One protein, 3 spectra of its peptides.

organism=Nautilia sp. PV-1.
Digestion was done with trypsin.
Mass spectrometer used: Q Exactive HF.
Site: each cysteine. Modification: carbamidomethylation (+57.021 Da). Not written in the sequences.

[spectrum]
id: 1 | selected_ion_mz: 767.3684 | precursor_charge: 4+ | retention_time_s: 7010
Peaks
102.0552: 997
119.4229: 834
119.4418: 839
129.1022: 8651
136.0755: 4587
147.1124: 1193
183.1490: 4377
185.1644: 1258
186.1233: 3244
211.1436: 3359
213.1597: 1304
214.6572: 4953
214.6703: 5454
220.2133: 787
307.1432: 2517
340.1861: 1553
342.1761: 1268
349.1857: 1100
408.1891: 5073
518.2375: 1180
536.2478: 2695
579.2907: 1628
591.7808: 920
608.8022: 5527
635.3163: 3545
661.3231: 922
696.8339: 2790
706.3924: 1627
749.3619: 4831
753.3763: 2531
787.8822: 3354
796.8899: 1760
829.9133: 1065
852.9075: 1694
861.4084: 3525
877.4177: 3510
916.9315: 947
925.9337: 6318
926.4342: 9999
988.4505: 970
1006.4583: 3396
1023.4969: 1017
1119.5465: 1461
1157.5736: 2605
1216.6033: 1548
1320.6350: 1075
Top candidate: YGKPLFSSHM(ox)LDLSEEPLEQNVQTCK 99%
Explained peaks: y1 = 147.1124, y2 = 307.1432, y3 = 408.1891, y4 = 536.2478, y5 = 635.3163, y6 = 749.3619, y7 = 877.4177, y8 = 1006.4583, y9 = 1119.5465, y10 = 1216.6033, y10^2 = 608.8022, b3 = 349.1857, b6 = 706.3924, b12^2 = 696.8339, b13^2 = 753.3763, b14^2 = 796.8899, b15^2 = 861.4084, b16^2 = 925.9337, y1-H2O = 129.1022, y4-H2O = 518.2375, y8-H2O = 988.4505, b14-H2O^2 = 787.8822, b15-NH3^2 = 852.9075, b16-H2O^2 = 916.9315, int PL-CO = 183.1490, int GK = 186.1233, int PL = 211.1436, int EPL = 340.1861, int QNV = 342.1761, imm E = 102.0552, imm Y = 136.0755, b16^2 isotope = 926.4342

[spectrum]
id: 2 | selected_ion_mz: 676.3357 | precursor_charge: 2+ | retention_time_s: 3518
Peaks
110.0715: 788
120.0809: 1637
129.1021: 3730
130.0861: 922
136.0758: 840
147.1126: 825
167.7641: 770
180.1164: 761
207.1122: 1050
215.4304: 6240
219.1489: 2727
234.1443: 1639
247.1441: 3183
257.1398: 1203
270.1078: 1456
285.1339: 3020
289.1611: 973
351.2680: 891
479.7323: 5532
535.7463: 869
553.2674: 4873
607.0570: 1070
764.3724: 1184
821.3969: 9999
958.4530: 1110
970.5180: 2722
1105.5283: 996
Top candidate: FVFHGGSGSELSK 99%
Explained peaks: y1 = 147.1126, y2 = 234.1443, y8 = 764.3724, y9 = 821.3969, y10 = 958.4530, y10^2 = 479.7323, y11 = 1105.5283, y11^2 = 553.2674, b2 = 247.1441, y1-H2O = 129.1021, y1-NH3 = 130.0861, a2 = 219.1489, int FH-CO = 257.1398, int FH = 285.1339, imm H = 110.0715, imm F = 120.0809

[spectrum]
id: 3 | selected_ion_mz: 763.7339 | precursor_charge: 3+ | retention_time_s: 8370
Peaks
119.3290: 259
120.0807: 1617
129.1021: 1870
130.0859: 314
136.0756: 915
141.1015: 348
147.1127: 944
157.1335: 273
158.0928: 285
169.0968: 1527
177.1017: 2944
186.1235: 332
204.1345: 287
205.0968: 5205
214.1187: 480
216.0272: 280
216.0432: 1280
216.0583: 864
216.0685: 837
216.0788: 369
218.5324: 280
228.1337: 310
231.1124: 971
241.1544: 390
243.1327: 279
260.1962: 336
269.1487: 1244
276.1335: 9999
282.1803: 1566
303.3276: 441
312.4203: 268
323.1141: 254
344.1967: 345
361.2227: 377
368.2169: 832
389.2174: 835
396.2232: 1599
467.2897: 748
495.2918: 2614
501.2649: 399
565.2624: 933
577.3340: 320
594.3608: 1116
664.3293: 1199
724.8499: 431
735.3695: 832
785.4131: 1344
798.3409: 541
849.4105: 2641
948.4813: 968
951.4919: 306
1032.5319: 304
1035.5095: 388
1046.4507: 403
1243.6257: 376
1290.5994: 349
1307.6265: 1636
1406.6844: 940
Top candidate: GFALPAINVVGTNSVNAVM(ox)EAAK 99%
Explained peaks: y1 = 147.1127, y5 = 565.2624, y6 = 664.3293, y7 = 735.3695, y8 = 849.4105, y9 = 948.4813, y10 = 1035.5095, y13 = 1307.6265, y14 = 1406.6844, b2 = 205.0968, b3 = 276.1335, b4 = 389.2174, y1-H2O = 129.1021, y1-NH3 = 130.0859, y5-CH4SO = 501.2649, y8-CH4SO = 785.4131, y13-CH4SO = 1243.6257, y13-NH3 = 1290.5994, a2 = 177.1017, a4 = 361.2227, int PA-CO = 141.1015, int PA = 169.0968, int NV-CO = 186.1235, int NV = 214.1187, int IN = 228.1337, int ALP = 282.1803, int PAIN = 396.2232, int PAINV = 495.2918, int PAINVV = 594.3608, imm F = 120.0807

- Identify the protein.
  Fructose-bisphosphate aldolase (fbaA, B9L8T6, Nautilia profundicola).

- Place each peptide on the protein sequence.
  GFALPAINVVGTNSVNAVMEAAK (27-49), YGKPLFSSHMLDLSEEPLEQNVQTCK (131-156), FVFHGGSGSELSK (260-272).

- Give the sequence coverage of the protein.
  Coverage 18% (62/354 residues).